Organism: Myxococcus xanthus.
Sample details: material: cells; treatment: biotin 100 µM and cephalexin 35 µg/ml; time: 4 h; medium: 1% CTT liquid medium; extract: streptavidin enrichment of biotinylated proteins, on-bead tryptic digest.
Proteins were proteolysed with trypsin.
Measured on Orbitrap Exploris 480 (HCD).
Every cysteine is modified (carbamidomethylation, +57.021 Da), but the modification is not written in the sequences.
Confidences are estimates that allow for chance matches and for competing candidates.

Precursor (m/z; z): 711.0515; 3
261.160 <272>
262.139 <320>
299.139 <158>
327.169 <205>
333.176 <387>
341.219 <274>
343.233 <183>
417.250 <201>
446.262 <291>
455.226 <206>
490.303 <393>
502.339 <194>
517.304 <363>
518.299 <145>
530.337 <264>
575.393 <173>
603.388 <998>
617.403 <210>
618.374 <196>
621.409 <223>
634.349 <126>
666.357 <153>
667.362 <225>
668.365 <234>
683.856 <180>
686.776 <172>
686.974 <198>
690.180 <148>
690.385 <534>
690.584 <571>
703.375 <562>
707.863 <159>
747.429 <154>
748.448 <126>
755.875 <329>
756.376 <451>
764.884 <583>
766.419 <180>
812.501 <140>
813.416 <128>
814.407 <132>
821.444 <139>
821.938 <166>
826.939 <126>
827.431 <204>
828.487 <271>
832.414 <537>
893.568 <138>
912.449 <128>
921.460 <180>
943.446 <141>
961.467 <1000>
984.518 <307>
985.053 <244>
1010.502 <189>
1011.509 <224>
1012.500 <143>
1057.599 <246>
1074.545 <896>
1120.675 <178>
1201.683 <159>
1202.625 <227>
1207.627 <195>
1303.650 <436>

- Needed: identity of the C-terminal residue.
  Lysine (K)

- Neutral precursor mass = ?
  2130.133 Da, which is the difference m/z − 1.00728 multiplied by 3.

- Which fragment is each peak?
  262.139 [y2 +DK], 333.176 [y3 +A], 446.262 [y4 +L], 517.304 [y5 +A], 703.375 [y6 +W], 832.414 [y7 +E], 961.467 [y8 +E], 1074.545 [y9 +L], 1202.625 [y10 +Q], 1303.650 [y11 +T], 764.884 [y13++ +PQ], 821.444 [y14++ +L], 343.233 [b3 +TKL], 490.303 [b4 +F], 603.388 [b5 +L], 828.487 [b7 +PQ], 1057.599 [b9 +TQ], 814.407 [y7-H2O], 943.446 [y8-H2O], 755.875 [y13-H2O++], 756.376 [y13-NH3++], 984.518 [b17-NH3++], 575.393 [a5], 261.160 [internal-LF], 455.226 [internal-PQTQ], 502.339 [internal-KLFL]

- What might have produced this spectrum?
  TKLFLPQTQLEEWALADK
Estimated confidence: 0.99

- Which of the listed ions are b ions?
  b3, b4, b5, b7 and b9.

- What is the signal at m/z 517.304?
  For m/z 517.304, the assignment is y5: the last 5 residues (ALADK), charge 1+.